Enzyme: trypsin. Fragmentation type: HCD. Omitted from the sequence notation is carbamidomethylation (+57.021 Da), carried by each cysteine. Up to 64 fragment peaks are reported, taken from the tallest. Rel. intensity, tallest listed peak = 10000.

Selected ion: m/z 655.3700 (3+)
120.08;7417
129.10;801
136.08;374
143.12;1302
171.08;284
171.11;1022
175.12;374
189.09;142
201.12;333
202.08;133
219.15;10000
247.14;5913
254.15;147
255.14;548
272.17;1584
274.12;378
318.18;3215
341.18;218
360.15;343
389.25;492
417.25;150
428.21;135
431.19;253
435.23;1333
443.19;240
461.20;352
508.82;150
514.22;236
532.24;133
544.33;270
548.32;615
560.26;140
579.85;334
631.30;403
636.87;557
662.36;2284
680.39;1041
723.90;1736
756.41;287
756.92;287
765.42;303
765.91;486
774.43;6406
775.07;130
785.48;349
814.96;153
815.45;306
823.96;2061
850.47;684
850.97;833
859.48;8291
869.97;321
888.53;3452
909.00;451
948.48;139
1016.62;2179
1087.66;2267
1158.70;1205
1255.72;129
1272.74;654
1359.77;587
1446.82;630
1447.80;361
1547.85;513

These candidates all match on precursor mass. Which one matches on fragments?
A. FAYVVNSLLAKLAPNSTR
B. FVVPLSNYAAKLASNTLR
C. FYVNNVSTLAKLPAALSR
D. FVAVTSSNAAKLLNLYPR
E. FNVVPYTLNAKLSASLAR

Best fit: D
The b and y ion matches total 2 for A, 5 for B, 3 for C, 25 for D and 3 for E.

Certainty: confident
Matched peaks: 175.12 y1, 272.17 y2, 435.23 y3, 548.32 y4, 662.36 y5, 888.53 y7, 1016.62 y8, 508.82 y8++, 1087.66 y9, 544.33 y9++, 1158.70 y10, 579.85 y10++, 1272.74 y11, 636.87 y11++, 1359.77 y12, 680.39 y12++, 723.90 y13++, 1547.85 y14, 774.43 y14++, 823.96 y15++, 859.48 y16++, 247.14 b2, 318.18 b3, 417.25 b4, 948.48 b10, 255.14 y2-NH3, 1255.72 y11-NH3, 765.91 y14-NH3++, 814.96 y15-H2O++, 815.45 y15-NH3++, 850.47 y16-H2O++, 850.97 y16-NH3++, 756.92 b15-NH3++, 219.15 a2, 389.25 a4, 143.12 internal-VA-CO, 171.08 internal-TS-H2O, 171.11 internal-VA, 189.09 internal-TS, 201.12 internal-VT, 202.08 internal-SN, 360.15 internal-SSNA, 120.08 F immonium, 136.08 Y immonium